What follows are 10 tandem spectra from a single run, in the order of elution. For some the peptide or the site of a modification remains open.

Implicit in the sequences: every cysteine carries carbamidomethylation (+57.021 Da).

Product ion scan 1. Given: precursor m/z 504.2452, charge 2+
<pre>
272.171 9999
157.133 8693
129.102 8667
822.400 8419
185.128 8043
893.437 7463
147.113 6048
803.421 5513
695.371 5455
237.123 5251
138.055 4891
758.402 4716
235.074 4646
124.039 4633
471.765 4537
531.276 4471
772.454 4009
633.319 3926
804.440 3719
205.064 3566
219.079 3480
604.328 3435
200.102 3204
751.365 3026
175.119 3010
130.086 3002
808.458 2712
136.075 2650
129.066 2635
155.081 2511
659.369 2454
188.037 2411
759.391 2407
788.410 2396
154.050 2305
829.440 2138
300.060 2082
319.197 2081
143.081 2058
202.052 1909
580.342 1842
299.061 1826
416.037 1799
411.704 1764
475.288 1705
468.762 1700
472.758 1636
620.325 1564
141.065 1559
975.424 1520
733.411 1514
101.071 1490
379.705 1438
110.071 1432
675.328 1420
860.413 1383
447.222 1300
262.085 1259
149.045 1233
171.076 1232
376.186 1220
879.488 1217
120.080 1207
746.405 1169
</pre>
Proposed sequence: AM(ox)LIDGDQK selected as M+1 (prob. 60%) or GM(ox)GITEVER (prob. 20%) or another sequence or form (prob. 20%)
The fragments do not clearly separate these candidates.
What each peak is (best match): 129.102 y1-H2O; 147.113 y1; 219.079 b2; 130.086 y1-NH3; 155.081 b2-CH4SO; 788.410 y7; 101.071 imm. Q; 675.328 y6; 447.222 y4

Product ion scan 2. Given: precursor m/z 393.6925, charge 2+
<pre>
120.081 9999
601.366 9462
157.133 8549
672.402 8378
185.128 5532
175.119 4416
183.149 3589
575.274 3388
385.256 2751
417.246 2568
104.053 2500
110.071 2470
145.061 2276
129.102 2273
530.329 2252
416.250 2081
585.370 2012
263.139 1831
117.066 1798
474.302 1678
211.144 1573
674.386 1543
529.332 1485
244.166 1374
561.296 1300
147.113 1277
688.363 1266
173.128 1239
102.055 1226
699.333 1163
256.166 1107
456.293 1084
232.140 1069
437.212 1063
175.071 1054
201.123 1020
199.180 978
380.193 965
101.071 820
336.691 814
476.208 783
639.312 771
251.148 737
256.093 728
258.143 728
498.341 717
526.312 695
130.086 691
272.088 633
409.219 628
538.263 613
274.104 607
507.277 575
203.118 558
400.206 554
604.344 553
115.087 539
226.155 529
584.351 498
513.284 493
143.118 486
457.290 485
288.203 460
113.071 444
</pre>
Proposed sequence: unassigned

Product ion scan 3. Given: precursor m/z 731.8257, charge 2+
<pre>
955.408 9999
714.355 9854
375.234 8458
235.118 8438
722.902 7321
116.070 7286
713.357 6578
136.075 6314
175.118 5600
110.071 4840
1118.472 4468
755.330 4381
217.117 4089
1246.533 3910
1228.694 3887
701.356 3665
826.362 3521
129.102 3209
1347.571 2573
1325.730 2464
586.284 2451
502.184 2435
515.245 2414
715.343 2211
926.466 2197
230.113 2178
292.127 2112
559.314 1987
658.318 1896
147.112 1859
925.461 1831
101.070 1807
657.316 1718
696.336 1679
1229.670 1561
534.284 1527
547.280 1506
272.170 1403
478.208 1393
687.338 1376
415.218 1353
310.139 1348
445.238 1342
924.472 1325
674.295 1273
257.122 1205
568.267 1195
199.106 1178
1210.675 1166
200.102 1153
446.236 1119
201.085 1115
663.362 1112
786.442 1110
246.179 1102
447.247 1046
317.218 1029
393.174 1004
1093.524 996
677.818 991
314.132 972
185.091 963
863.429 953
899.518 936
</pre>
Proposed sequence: RDDN(deam)GPVAEYQTP (prob. 90%)
Calculated monoisotopic mass: 1461.6372 Da | Intensity explained: 32%
What each peak is: 955.408 b9; 116.070 y1; 136.075 imm. Y; 1118.472 b10; 755.330 b7; 217.117 y2; 1246.533 b11; 826.362 b8; 1347.571 b12; 502.184 b4; 101.070 imm. Q; 478.208 b9(2+); 674.295 b12(2+); 199.106 y2-H2O; 393.174 int. YQT

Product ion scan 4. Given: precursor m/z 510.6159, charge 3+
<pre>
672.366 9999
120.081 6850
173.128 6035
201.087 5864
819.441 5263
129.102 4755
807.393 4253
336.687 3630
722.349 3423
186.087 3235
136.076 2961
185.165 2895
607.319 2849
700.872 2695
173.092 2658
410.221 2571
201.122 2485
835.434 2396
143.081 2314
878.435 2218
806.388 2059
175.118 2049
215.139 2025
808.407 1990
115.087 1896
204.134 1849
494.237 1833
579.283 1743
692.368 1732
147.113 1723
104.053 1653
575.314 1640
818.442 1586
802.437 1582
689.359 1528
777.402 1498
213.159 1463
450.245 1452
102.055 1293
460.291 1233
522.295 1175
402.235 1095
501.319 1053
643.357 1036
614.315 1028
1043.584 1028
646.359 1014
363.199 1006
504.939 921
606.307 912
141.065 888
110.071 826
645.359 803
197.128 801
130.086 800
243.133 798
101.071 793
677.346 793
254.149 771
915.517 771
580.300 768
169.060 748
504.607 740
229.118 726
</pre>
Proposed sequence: KDELGALLAREEGK selected as M+1 (prob. 90%)
Calculated monoisotopic mass: 1527.8257 Da | Intensity explained: 17% | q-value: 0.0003
What each peak is: 129.102 y1-H2O; 700.872 y13(2+); 204.134 y2; 147.113 y1; 802.437 y7; 689.359 y6; 102.055 imm. E; 522.295 y10(2+); 643.357 y12(2+); 614.315 b6; 1043.584 y10; 504.939 precursor-NH3(3+)+i; 130.086 y1-NH3; 915.517 y8; 504.607 precursor-NH3(3+)

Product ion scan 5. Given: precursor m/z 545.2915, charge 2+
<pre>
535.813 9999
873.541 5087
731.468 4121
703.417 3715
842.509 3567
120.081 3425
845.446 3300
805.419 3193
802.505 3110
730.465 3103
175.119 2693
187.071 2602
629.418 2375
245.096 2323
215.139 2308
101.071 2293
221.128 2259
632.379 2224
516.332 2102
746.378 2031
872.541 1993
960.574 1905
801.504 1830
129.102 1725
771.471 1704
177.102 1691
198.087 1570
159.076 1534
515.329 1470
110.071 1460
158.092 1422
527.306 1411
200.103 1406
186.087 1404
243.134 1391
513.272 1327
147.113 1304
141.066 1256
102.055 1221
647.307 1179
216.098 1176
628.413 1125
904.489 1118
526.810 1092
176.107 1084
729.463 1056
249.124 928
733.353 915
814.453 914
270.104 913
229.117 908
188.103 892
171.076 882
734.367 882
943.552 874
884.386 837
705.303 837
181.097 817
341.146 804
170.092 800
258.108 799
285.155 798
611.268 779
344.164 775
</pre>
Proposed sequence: ADAQAGLAMLK selected as M+1 (prob. 85%) or another sequence or form (prob. 15%)
Calculated monoisotopic mass: 1087.5696 Da | Intensity explained: 14% | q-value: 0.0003
What each peak is: 703.417 y7; 187.071 b2; 101.071 imm. Q; 632.379 y6; 129.102 y1-H2O; 159.076 a2; 147.113 y1; 814.453 y8-NH3; 258.108 b3

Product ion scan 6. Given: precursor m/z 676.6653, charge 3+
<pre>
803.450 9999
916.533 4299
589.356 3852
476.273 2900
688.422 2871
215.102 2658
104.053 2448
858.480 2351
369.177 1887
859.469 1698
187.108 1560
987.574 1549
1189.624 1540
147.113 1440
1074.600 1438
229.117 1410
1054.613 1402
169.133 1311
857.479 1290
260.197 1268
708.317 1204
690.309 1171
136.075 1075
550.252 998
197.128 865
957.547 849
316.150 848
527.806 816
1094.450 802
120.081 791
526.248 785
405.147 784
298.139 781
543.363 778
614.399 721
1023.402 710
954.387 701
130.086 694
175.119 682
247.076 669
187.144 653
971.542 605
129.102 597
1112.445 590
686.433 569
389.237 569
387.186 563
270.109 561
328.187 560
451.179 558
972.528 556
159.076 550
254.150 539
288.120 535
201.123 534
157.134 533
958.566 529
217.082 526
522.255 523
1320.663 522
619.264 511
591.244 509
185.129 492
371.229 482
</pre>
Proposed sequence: VDTAYSAMDSAIDVISEIK (prob. 60%) or VDTAYSAMDSALDIVSEIK (prob. 35%)
The fragments do not clearly separate these candidates.
What each peak is (best match): 803.450 y7; 916.533 y8; 589.356 y5; 476.273 y4; 688.422 y6; 215.102 b2; 104.053 imm. M; 369.177 b4-H2O; 187.108 a2; 987.574 y9; 1189.624 y11; 147.113 y1; 1074.600 y10; 229.117 int. ID; 260.197 y2; 708.317 b7; 690.309 b7-H2O; 136.075 imm. Y; 550.252 b5; 316.150 b3; 1094.450 b11-H2O; 298.139 b3-H2O; 1023.402 b10-H2O; 954.387 b9; 130.086 y1-NH3; 247.076 int. MD; 129.102 y1-H2O; 1112.445 b11; 389.237 y3; 387.186 b4; 270.109 int. DTA-H2O; 328.187 int. IDV; 451.179 int. DTAY; 159.076 int. SA; 288.120 int. DTA; 201.123 int. IS; 157.134 int. AI-CO; 217.082 int. DT; 522.255 a5; 1320.663 y12; 619.264 b6-H2O; 185.129 int. AI; 371.229 y3-H2O

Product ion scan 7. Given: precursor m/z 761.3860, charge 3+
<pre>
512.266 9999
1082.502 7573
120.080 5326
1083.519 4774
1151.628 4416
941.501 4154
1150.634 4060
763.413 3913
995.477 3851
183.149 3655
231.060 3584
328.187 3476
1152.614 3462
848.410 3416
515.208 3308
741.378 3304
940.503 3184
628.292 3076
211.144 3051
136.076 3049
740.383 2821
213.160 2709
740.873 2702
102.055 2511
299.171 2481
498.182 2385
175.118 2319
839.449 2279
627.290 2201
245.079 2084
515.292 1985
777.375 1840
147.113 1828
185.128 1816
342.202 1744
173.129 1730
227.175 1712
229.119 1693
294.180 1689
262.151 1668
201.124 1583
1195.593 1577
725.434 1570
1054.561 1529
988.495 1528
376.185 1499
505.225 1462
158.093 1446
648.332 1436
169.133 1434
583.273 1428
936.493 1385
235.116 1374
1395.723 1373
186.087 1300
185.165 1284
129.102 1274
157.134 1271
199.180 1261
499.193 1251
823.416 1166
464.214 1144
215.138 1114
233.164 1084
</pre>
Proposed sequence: N(deam)DVNAILFDEPLTVIDPHMK (prob. 95%)
Calculated monoisotopic mass: 2281.1300 Da | Intensity explained: 39% | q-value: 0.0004
What each peak is: 512.266 y4; 120.080 imm. F; 1151.628 y10+i; 1150.634 y10; 231.060 b2; 328.187 int. VID; 515.208 b5; 741.378 b7; 940.503 y8; 628.292 b6; 740.383 y6; 102.055 imm. E; 299.171 int. NAI; 498.182 b5-NH3; 839.449 y7; 627.290 y5; 147.113 y1; 376.185 int. LFD; 129.102 y1-H2O

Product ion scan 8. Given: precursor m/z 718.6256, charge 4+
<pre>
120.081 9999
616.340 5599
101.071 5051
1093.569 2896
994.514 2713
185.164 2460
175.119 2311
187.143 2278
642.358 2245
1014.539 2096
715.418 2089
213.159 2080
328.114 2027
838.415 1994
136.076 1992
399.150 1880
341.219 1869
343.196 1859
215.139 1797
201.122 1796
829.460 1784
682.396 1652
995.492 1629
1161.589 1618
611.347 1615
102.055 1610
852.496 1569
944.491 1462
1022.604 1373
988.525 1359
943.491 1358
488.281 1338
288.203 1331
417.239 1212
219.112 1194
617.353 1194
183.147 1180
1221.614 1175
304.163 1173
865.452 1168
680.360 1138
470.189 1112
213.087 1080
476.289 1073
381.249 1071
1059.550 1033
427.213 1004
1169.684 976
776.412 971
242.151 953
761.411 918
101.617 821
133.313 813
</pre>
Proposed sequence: LVQPGFPIVAFAPDDAAFANNVQALER selected as M+1 (prob. 99%)
Calculated monoisotopic mass: 2869.4763 Da | Intensity explained: 61% | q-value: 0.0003
What each peak is: 120.081 imm. F; 616.340 y5; 101.071 imm. Q; 185.164 a2; 175.119 y1; 642.358 b6; 1014.539 y9; 715.418 y6; 213.159 b2; 328.114 int. PDD; 399.150 int. APDD; 341.219 b3; 829.460 y7; 1161.589 y10; 102.055 imm. E; 852.496 b8; 944.491 y8+i; 1022.604 b10; 943.491 y8; 488.281 y4; 417.239 y3; 219.112 int. AF; 304.163 y2; 470.189 int. PDDAA; 213.087 int. PD; 381.249 int. PIVA; 1169.684 b11

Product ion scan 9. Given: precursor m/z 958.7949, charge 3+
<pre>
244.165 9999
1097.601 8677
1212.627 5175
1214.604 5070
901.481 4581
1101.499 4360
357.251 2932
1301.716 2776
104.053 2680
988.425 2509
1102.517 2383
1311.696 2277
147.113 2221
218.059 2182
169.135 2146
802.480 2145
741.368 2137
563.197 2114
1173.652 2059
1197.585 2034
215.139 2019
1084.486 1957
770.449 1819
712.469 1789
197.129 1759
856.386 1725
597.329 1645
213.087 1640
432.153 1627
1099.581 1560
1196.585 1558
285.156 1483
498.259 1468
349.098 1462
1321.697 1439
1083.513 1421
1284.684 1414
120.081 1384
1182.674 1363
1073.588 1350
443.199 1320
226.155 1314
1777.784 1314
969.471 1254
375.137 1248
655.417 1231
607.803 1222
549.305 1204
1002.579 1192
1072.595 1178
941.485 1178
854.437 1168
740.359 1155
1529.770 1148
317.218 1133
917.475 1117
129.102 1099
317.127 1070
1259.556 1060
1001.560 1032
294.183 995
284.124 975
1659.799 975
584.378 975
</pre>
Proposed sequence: NGLDTGTVDDIIMGCVDPVMDAGAVIPK selected as M+1 (prob. 99%)
Calculated monoisotopic mass: 2872.3657 Da | Intensity explained: 64% | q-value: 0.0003
What each peak is: 244.165 y2; 1097.601 y11; 1212.627 y12; 1214.604 b12; 901.481 y9; 1101.499 b11; 357.251 y3; 104.053 imm. M; 988.425 b10; 1311.696 y13; 147.113 y1; 218.059 int. GC; 169.135 int. PV-CO; 741.368 b8-H2O+i; 1197.585 b12-H2O+i; 1084.486 b11-NH3; 770.449 y8; 197.129 int. PV; 213.087 int. DP; 432.153 int. GCVD; 1196.585 b12-H2O; 285.156 b3; 349.098 int. MGC; 443.199 int. DPVM; 226.155 y2-H2O; 655.417 y7; 549.305 y11(2+); 740.359 b8-H2O; 129.102 y1-H2O; 317.127 int. GCV; 1659.799 y16; 584.378 y6

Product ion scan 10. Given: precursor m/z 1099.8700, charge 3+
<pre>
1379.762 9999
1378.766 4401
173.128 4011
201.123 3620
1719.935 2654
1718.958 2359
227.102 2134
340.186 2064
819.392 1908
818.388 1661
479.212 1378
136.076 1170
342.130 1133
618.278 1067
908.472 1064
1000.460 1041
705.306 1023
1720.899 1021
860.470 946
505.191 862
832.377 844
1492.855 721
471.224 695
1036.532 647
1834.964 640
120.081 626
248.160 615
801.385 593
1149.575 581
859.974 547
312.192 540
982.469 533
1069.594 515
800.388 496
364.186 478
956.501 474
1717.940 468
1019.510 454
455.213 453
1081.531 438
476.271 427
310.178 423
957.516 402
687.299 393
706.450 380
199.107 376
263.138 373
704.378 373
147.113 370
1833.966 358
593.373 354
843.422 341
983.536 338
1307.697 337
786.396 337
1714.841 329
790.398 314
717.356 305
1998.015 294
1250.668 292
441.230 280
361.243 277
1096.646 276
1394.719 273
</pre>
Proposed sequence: YVIGTDSTYPPFEFVDASGTIQGFDIDITK selected as M+1 (prob. 90%)
Calculated monoisotopic mass: 3295.5813 Da | Intensity explained: 16% | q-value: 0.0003
What each peak is: 819.392 b8-H2O; 136.076 imm. Y; 908.472 y8; 1000.460 b9; 1036.532 y9; 120.081 imm. F; 248.160 y2; 1019.510 y9-NH3; 476.271 y4; 263.138 b2; 704.378 y6; 147.113 y1; 1307.697 y12; 1250.668 y11; 361.243 y3; 1394.719 y13

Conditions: The enzyme used for digestion was trypsin. The fragmentation method was HCD, and the measurements were made on Orbitrap Exploris 480.